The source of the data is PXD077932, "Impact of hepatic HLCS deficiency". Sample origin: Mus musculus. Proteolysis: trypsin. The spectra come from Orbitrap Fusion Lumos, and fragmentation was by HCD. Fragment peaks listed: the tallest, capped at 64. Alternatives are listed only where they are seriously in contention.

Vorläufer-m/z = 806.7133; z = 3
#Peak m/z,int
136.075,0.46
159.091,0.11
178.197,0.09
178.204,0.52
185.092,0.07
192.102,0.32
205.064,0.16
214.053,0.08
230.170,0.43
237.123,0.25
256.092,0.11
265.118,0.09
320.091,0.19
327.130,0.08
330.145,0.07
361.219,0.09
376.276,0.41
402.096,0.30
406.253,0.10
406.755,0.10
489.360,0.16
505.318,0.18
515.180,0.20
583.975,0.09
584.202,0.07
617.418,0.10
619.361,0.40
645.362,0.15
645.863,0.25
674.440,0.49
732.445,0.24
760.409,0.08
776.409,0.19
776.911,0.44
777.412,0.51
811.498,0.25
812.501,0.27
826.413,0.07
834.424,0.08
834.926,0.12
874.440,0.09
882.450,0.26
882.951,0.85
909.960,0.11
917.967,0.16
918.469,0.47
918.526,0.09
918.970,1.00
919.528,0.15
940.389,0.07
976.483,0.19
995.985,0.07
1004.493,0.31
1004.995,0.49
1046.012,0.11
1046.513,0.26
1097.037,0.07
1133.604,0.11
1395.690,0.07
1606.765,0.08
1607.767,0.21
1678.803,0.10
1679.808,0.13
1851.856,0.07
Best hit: YTM[Oxidation]GDAPDFDRSQWLNEK[TMT6plex] [confident, 99%]
Monoisotopic mass: 2417.1161 Da; Matched intensity: 26%; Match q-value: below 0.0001; Precursor neutral mass: 2417.118 Da; Residues whose order the peaks leave open: Y1-T2, M3-D5, P7-D8, F9-D10, R11-Q13
Fragment ions: 376.276 -> y1+ | 505.318 -> y2+ | 619.361 -> y3+ | 732.445 -> y4+ | 918.526 -> y5+ | 645.362 -> y8++ | 776.409 -> y10++ | 882.450 -> y12++ | 917.967 -> y13++ | 265.118 -> b2+ | 584.202 -> b5+ | 237.123 -> a2+ | 320.091 -> M[Oxidation]GD internal | 136.075 -> Imm-Y | 159.091 -> Imm-W | 230.170 -> tag ion